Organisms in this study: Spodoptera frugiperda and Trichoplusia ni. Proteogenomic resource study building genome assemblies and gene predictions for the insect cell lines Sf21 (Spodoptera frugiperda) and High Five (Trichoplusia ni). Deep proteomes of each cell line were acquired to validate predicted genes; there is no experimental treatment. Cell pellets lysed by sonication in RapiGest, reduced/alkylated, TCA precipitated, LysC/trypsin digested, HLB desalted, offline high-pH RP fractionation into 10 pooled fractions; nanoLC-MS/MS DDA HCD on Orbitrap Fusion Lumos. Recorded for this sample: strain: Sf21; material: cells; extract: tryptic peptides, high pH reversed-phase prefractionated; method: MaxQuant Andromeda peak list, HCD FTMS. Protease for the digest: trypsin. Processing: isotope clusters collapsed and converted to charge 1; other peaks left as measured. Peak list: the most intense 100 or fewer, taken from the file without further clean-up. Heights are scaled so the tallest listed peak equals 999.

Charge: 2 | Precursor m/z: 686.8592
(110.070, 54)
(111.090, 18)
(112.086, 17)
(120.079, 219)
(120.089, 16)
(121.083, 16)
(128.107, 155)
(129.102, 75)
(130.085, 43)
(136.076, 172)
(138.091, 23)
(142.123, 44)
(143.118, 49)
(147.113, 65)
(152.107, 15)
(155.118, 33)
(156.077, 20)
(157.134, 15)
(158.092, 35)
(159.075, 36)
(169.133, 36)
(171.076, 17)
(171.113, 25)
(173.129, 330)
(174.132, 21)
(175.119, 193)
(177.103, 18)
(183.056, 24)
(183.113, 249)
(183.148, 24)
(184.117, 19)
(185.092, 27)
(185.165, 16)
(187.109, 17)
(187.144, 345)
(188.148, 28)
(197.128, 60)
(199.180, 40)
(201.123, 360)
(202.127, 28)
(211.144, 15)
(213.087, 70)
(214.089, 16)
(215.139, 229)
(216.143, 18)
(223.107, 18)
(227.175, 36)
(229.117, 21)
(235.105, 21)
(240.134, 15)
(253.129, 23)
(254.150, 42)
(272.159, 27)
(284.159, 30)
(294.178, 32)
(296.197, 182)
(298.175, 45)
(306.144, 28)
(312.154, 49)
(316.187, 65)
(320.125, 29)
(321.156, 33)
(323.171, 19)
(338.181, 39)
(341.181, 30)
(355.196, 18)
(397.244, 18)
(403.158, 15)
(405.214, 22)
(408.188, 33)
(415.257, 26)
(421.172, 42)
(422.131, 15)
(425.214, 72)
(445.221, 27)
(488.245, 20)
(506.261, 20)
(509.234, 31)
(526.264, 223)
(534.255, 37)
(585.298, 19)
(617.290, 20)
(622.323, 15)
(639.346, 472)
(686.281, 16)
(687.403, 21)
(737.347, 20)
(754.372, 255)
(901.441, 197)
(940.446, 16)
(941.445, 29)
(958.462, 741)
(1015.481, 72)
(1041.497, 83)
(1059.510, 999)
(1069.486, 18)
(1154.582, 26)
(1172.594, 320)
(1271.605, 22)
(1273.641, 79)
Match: VTITGFDLTSYR [confident]
Error: +0.3 ppm; Cleavages seen: 11 of 11; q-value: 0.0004; Residues the ladder does not order: none
Peak identities: 175.12 y1, 338.18 y2, 425.21 y3, 526.26 y4, 639.35 y5, 754.37 y6, 901.44 y7, 958.46 y8, 1059.51 y9, 1172.59 y10, 1273.64 y11, 201.12 b2, 415.26 b4, 158.09 y1-NH3, 321.16 y2-NH3, 408.19 y3-NH3, 509.23 y4-NH3, 622.32 y5-NH3, 737.35 y6-NH3, 940.45 y8-H2O, 941.45 y8-NH3, 1041.50 y9-H2O, 1154.58 y10-H2O, 183.11 b2-H2O, 296.20 b3-H2O, 397.24 b4-H2O, 173.13 a2, 159.08 int TG, 187.14 int TI-CO, 197.13 int TI-H2O, 215.14 int TI, 229.12 int DL, 254.15 int ITG-H2O, 272.16 int ITG, 298.18 int TIT-H2O, 306.14 int TGF, 316.19 int TIT, 320.13 int GFD, 421.17 int TGFD, 112.09 R-NH3 immonium, 120.08 F immonium, 136.08 Y immonium, 121.08 F immonium isotope, 174.13 a2 isotope, 184.12 b2-H2O isotope, 188.15 int TI-CO isotope, 202.13 b2 isotope, 216.14 int TI isotope